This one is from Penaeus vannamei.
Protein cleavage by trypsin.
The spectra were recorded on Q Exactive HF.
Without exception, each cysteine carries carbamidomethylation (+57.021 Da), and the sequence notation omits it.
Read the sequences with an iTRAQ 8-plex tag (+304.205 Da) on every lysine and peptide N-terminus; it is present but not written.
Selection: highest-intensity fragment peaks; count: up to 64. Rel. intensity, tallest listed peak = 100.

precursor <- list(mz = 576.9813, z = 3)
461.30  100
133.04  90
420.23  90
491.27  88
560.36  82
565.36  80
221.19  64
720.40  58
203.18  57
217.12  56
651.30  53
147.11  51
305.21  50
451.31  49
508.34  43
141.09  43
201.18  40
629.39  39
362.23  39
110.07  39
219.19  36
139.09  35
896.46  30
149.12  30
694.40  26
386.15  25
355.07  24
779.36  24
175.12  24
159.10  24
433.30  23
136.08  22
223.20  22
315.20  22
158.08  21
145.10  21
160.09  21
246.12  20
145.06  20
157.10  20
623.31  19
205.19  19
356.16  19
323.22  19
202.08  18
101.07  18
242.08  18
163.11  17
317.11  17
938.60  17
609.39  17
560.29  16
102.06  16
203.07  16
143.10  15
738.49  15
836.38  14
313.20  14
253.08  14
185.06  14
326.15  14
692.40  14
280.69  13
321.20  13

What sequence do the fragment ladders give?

The precursor ion (m/z 576.9813, charge 3+) has a neutral mass of 1727.922 Da.

Reading the y ions from the C-terminus, with water plus a proton (19.018) as the start:
y1 451.31: +432.29 = K(+304.21)
y2 508.34: +57.03 = G
y3 565.36: +57.02 = G
y4 694.40: +129.04 = E
y6 896.46: +202.06 = a gap (could be A + M, or D + S, in either order)
From the last y ion up to MH+: 832.47 = an open gap

b ions, from the N-terminus, starting at a proton (1.007):
b1 362.23: +361.22 = G with the terminal +304.21
b2 461.30: +99.07 = V
b3 560.36: +99.06 = V
b4 720.40: +160.04 = C(+57.02)

b 720.40 plus y 896.46 differs from the neutral mass plus two protons by 113.08 = L/I

These singly charged ions give only part of the sequence: GVVCL<202.06>EGGK. Any L could be I.

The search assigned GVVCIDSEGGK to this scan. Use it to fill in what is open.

DS accounts for the 202.06 gap (calc. 202.059).
Its calculated mass is 1727.934 Da, and the precursor gives 1727.922.

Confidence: 99%
Peak annotations:
mz,ion
102.06,Imm-E
133.04,Imm-C(cam)
305.21,tag ion
362.23,b1
433.30,a2
451.31,y1
461.30,b2
508.34,y2
560.36,b3
565.36,y3
692.40,a4
694.40,y4
720.40,b4
896.46,y6